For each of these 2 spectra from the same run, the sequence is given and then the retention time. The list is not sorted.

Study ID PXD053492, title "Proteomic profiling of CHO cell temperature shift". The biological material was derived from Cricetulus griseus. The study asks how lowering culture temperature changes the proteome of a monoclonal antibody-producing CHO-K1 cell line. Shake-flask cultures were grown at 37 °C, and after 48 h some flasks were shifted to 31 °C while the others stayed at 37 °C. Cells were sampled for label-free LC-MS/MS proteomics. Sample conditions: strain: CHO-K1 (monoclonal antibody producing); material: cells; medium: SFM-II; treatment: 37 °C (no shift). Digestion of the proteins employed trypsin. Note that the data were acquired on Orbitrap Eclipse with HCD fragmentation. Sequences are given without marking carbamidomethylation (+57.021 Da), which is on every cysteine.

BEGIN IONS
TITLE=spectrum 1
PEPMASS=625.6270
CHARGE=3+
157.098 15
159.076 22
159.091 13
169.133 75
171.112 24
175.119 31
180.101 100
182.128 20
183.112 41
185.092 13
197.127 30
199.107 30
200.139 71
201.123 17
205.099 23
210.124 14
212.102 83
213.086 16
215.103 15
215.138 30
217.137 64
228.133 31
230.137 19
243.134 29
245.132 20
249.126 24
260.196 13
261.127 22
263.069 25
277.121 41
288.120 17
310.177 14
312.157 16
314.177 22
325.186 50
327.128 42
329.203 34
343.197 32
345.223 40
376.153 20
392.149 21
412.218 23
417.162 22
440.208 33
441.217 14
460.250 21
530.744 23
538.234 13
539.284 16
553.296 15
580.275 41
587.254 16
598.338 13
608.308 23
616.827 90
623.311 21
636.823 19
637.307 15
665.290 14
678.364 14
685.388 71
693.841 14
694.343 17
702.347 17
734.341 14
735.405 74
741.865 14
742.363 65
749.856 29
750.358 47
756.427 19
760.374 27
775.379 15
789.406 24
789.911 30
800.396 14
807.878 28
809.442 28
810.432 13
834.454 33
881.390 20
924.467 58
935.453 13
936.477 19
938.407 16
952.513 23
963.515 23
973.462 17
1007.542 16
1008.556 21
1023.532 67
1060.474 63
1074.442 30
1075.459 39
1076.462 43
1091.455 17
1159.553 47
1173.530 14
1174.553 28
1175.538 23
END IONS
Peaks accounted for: 175.119 (y1 +R), 345.223 (y3 +VA), 460.250 (y4 +D), 623.311 (y5 +Y), 312.157 (y5++), 760.374 (y6 +H), 1060.474 (y9 +GNE), 530.744 (y9++), 1159.553 (y10 +V), 580.275 (y10++), 636.823 (y11++ +I), 693.841 (y12++ +N), 750.358 (y13++ +P[+15.9949]), 807.878 (y14++ +D), 881.390 (y15++ +M[+15.9949]), 261.127 (b2 +IM[+15.9949]), 376.153 (b3 +D), 742.363 (y6-H2O), 741.865 (y13-NH3++), 197.127 (b2-CH4SO), 694.343 (y12++ isotope)
Leading candidate: IM[+15.9949]DP[+15.9949]NIVGNEHYDVAR 85%
Recorded at 67.7 min

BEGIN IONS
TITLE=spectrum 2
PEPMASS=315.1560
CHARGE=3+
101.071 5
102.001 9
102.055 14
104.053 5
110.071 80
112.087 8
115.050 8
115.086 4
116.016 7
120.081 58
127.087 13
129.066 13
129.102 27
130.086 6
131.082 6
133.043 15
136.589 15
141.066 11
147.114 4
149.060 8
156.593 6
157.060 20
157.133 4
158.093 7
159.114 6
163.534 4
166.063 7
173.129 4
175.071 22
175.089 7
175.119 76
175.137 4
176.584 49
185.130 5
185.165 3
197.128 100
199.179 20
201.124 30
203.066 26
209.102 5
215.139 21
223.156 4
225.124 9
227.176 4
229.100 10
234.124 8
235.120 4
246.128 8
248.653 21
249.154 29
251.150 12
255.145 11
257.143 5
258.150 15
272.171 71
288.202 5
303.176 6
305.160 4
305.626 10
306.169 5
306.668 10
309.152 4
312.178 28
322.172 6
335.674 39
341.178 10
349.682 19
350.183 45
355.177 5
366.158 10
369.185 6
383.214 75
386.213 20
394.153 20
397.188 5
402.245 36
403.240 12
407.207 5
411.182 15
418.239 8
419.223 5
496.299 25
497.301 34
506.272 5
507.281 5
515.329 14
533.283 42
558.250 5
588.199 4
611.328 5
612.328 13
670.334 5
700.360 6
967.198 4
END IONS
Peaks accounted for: 175.119 (y1 +R), 272.171 (y2 +P), 136.589 (y2++), 386.213 (y3 +N), 533.283 (y4 +F), 670.334 (y5 +H), 335.674 (y5++), 411.182 (b3 +CLH), 558.250 (b4 +F), 158.093 (y1-NH3), 255.145 (y2-NH3), 369.185 (y3-NH3), 133.043 (a1), 246.128 (a2), 309.152 (prec-H2O+++), 110.071 (imm. H), 112.087 (imm. R-NH3), 120.081 (imm. F)
Leading candidate: CLHFNPR 98%
Recorded at 32.0 min